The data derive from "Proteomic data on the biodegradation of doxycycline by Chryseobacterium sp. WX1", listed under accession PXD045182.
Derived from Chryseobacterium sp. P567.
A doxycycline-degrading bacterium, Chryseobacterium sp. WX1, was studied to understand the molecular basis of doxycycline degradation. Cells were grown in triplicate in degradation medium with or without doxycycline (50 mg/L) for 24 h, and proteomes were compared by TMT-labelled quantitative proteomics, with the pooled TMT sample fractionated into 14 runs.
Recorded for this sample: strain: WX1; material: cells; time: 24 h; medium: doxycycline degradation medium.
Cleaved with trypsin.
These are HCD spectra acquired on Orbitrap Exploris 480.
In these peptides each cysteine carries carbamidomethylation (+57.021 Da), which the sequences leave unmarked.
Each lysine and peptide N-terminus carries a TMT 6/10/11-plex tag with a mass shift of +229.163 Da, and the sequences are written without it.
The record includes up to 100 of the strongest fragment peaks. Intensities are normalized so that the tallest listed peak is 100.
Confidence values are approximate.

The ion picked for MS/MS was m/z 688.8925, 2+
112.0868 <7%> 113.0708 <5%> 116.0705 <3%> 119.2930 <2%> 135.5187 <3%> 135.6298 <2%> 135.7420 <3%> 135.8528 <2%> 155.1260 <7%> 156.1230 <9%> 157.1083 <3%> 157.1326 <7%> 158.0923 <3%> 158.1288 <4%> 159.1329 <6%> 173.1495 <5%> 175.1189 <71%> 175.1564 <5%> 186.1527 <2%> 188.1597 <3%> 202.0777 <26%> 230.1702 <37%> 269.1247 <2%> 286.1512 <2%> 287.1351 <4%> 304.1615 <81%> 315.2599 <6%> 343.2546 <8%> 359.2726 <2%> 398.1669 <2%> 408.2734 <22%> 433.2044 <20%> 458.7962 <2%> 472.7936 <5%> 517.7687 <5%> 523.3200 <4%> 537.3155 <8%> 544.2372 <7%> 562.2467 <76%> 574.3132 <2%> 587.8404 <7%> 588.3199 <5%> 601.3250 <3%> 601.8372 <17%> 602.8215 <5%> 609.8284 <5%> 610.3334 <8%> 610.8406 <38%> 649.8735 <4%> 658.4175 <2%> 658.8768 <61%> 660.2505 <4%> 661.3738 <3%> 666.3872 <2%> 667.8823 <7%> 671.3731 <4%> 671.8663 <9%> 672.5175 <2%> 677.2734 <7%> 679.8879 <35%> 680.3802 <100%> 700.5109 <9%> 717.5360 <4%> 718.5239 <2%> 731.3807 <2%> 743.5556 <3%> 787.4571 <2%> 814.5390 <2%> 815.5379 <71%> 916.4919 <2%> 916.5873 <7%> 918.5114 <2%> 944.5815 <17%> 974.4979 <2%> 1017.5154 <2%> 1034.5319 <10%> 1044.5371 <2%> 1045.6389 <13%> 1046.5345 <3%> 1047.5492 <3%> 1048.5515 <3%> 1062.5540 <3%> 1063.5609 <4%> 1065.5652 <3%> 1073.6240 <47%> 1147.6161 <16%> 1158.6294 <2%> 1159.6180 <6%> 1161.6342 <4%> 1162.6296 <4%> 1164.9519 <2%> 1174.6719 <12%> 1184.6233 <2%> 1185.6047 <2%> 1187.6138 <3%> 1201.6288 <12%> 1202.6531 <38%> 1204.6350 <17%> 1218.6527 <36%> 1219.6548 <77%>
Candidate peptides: {"LKDEEER": "99%"}
Elemental formula: C53[13C]8H103N13[15N]2O20
Calculated mass: 1375.7713 Da
Bonds covered: 6 of 6
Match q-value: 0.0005
Fragment annotation: 175.1189: y1, 304.1615: y2, 433.2044: y3, 562.2467: y4, 677.2734: y5, 1034.5319: y6, 517.7687: y6^2, 343.2546: b1, 700.5109: b2, 815.5379: b3, 944.5815: b4, 472.7936: b4^2, 1073.6240: b5, 537.3155: b5^2, 601.8372: b6^2, 157.1083: y1-H2O, 158.0923: y1-NH3, 286.1512: y2-H2O, 287.1351: y2-NH3, 544.2372: y4-H2O, 660.2505: y5-NH3, 315.2599: a1, 672.5175: a2, 916.5873: a4, 679.8879: prec-H2O^2, 680.3802: prec-NH3^2, 731.3807: int. KDEE, 112.0868: imm. R-NH3, 230.1702: cleaved tag